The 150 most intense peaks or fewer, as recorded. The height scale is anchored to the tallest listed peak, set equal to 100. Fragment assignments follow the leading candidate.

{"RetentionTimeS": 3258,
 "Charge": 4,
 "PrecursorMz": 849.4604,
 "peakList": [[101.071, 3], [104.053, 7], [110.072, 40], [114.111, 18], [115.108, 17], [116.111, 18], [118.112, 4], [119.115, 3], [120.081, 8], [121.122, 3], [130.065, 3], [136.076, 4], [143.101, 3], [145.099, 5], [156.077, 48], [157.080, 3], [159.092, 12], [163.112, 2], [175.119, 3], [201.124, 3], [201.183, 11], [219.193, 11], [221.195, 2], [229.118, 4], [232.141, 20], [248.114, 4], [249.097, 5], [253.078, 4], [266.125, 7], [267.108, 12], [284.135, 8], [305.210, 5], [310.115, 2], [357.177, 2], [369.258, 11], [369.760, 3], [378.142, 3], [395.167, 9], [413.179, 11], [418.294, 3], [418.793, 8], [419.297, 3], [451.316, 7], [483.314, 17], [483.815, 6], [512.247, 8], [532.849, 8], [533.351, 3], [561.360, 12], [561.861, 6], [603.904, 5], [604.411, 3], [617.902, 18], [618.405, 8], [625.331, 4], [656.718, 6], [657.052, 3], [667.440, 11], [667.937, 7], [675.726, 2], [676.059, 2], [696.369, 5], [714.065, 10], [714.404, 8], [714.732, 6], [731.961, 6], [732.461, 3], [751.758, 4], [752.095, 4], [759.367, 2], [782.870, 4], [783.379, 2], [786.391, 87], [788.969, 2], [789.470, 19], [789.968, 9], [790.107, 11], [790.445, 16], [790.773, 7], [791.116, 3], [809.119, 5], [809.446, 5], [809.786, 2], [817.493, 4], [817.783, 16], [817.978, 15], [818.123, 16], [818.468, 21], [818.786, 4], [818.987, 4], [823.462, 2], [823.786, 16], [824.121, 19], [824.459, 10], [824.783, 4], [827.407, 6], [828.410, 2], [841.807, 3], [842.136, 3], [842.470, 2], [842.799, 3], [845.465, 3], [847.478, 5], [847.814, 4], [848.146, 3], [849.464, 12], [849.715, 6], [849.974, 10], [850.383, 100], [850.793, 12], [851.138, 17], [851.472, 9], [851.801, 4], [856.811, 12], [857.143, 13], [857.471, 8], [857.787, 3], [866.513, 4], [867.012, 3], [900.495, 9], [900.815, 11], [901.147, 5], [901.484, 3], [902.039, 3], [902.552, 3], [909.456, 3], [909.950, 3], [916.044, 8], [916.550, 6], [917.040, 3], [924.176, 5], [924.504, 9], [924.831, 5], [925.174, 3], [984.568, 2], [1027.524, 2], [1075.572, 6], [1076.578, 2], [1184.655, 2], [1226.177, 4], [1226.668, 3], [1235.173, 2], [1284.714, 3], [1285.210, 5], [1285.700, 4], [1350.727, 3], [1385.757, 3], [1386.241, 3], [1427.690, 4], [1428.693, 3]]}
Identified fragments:
* 101.071 = Q immonium
* 104.053 = M immonium
* 110.072 = H immonium
* 114.111 = reporter ion
* 115.108 = reporter ion
* 116.111 = reporter ion
* 118.112 = reporter ion
* 119.115 = reporter ion
* 121.122 = reporter ion
* 156.077 = y1+
* 157.080 = y1+ isotope
* 201.124 = internal-TV
* 229.118 = internal-VE
* 248.114 = y4-NH3++
* 266.125 = y2-H2O+
* 267.108 = y2-NH3+
* 284.135 = y2+
* 310.115 = internal-HGD
* 357.177 = internal-VEQ
* 369.258 = b1++
* 369.760 = b1++ isotope
* 395.167 = y3-H2O+
* 413.179 = y3+
* 418.793 = b2++
* 419.297 = b2++ isotope
* 483.314 = b3++
* 483.815 = b3++ isotope
* 512.247 = y4+
* 532.849 = b4++
* 533.351 = b4++ isotope
* 561.360 = b5++
* 561.861 = b5++ isotope
* 617.902 = b6++
* 618.405 = b6++ isotope
* 625.331 = y5+
* 656.718 = b13+++
* 657.052 = b13+++ isotope
* 667.440 = b7++
* 667.937 = b7++ isotope
* 675.726 = b14+++
* 676.059 = b14+++ isotope
* 696.369 = y6+
* 714.065 = b15+++
* 714.404 = b15+++ isotope
* 731.961 = b8++
* 732.461 = b8++ isotope
* 751.758 = b16+++
* 752.095 = b16+++ isotope
* 782.870 = y14++
* 789.470 = b9++
* 789.968 = b9++ isotope
* 790.107 = b17+++
* 790.445 = b17+++ isotope
* 790.773 = b17+++ 2nd isotope
* 817.978 = b10++
* 823.786 = b18+++
* 824.121 = b18+++ isotope
* 824.459 = b18+++ 2nd isotope
* 827.407 = y7+
* 828.410 = y7+ isotope
* 849.464 = precursor++++
* 849.715 = precursor++++ isotope
* 856.811 = b19+++
* 857.143 = b19+++ isotope
* 857.471 = b19+++ 2nd isotope
* 866.513 = b11++
* 867.012 = b11++ isotope
* 900.495 = b20+++
* 909.456 = y17++
* 909.950 = y17++ isotope
* 916.044 = b12++
* 916.550 = b12++ isotope
* 924.176 = b21+++
* 924.504 = b21+++ isotope
* 924.831 = b21+++ 2nd isotope
* 925.174 = b21+++ 3rd isotope
* 984.568 = b13++
* 1027.524 = y9+
* 1184.655 = b17++
* 1226.177 = b18-H2O++
* 1226.668 = b18-H2O++ isotope
* 1235.173 = b18++
* 1284.714 = b19++
* 1285.210 = b19++ isotope
* 1385.757 = b21++
* 1427.690 = y13+
* 1428.693 = y13+ isotope
First choice: [+304.2054]-K[+304.2054]VEVGLVEDGPVHGDLDTVMALVEQH 0.99
Precursor mass error: +1.8 ppm
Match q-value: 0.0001
From protein: Dystonin (C7M84_001424, A0A423TTR8)
Protein positions: 3447-3472
Specificity: one end was not made by the enzyme

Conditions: Species: Penaeus vannamei. Recorded for this sample: material: hepatopancreas; treatment: white spot syndrome virus infection; time: 12 h post infection. The peptides come from proteins digested with trypsin. Acquired on Q Exactive HF.